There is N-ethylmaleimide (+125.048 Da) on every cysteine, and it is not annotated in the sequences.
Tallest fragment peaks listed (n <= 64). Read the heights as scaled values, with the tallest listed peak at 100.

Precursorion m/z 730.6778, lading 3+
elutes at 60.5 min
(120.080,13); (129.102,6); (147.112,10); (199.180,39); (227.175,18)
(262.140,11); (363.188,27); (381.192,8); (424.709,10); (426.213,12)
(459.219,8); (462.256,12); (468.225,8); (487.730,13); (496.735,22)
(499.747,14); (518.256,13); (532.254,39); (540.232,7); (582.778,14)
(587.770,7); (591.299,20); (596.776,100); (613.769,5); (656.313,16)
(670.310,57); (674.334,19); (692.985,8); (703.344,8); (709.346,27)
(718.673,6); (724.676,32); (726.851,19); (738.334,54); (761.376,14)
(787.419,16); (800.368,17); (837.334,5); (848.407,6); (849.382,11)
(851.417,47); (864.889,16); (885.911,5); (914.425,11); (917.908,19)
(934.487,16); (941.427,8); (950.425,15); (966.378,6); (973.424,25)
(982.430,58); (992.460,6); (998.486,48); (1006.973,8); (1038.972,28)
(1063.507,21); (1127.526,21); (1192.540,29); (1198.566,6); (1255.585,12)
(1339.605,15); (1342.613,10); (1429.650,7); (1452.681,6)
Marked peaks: y1+ = 147.11, y2+ = 262.14, y3+ = 363.19, y4+ = 462.26, y5+ = 591.30, y6+ = 738.33, y7+ = 851.42, y7++ = 426.21, y8+ = 998.49, y8++ = 499.75, y9+ = 1127.53, y10+ = 1198.57, y11+ = 1255.59, y12+ = 1342.61, y13+ = 1429.65, y15++ = 849.38, y16++ = 917.91, y17++ = 982.43, y18++ = 1038.97, y18+++ = 692.99, b2+ = 227.18, b6+ = 761.38, b6++ = 381.19, b7+ = 848.41, b7++ = 424.71, b8++ = 468.23, b9+ = 992.46, b9++ = 496.74, b10+ = 1063.51, b10++ = 532.25, b11+ = 1192.54, b11++ = 596.78, b12+ = 1339.61, b12++ = 670.31, b13+ = 1452.68, b13++ = 726.85, b14++ = 800.37, b15++ = 864.89, b16++ = 914.43, y1-H2O+ = 129.10, y6-CH4SO+ = 674.33, y7-CH4SO+ = 787.42, y8-CH4SO+ = 934.49, y16-CH4SO++ = 885.91, y17-CH4SO++ = 950.43, y17-H2O++ = 973.42, y18-CH4SO++ = 1006.97, b8-H2O++ = 459.22, b9-H2O++ = 487.73, b11-H2O++ = 587.77, a2+ = 199.18, parent-CH4SO+++ = 709.35, parent-H2O+++ = 724.68, imm. F = 120.08
Peptide call: ILEHMHSSGAEFLM[+15.9949]EVTDK
How sure: firm
Other contenders: none close
PTMs: oxidation on M14
Molecular formula: C94H148N24O32S2
Precursor mass error: -0.8 ppm
Backbone bonds with an ion: 17 of 18
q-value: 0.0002
Precursor neutral mass: 2189.012 Da
Order taken from the database: M5-H6

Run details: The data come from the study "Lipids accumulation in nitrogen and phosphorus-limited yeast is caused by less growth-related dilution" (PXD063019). Species listed for the study: Yarrowia lipolytica and Rhodotorula toruloides. Recorded for this sample: strain: IFO0880; material: cells; method: label-free data-dependent acquisition, Orbitrap Fusion Lumos. Digestion: trypsin. Fragmentation used: HCD.